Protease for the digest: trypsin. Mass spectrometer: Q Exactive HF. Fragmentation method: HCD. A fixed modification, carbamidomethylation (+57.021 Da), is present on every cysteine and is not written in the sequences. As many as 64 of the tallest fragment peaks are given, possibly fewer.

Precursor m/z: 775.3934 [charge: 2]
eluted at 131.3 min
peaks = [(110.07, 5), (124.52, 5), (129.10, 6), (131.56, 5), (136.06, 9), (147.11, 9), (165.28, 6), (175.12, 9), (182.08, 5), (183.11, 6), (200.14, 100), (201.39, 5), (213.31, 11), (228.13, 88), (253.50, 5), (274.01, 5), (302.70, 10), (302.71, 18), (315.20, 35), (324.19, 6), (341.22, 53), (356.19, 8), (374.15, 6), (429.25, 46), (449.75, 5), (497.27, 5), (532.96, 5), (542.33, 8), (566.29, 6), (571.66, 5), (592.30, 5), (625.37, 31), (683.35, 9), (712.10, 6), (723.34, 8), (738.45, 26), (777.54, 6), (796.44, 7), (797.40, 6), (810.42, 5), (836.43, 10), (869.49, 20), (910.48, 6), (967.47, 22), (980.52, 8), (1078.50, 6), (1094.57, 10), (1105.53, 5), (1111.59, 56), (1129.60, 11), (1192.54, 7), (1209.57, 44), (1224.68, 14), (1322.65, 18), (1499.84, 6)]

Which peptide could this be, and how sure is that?
NLINQMLT(+79.97)INPAK
Confidence in the match: 99%

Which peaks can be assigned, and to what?
- a2, 200.14
- b2, 228.13
- y10-98, 1111.59
- b3, 341.22
- y4, 429.25
- y10, 1209.57
- y3, 315.20
- y6-98, 625.37
- y7-98, 738.45
- y8, 967.47
- y8-98, 869.49
- y11, 1322.65
- y11-98, 1224.68
- y7, 836.43
- y1, 147.11
- y6, 723.34
- internal INQ, 356.19
- y5, 542.33
- y10-17, 1192.54
- y1-18, 129.10
- b8-98, 910.48
- b3-17, 324.19
- y9-17, 1078.50
- internal NQM, 374.15
- b5-17, 566.29
- b7-17, 810.42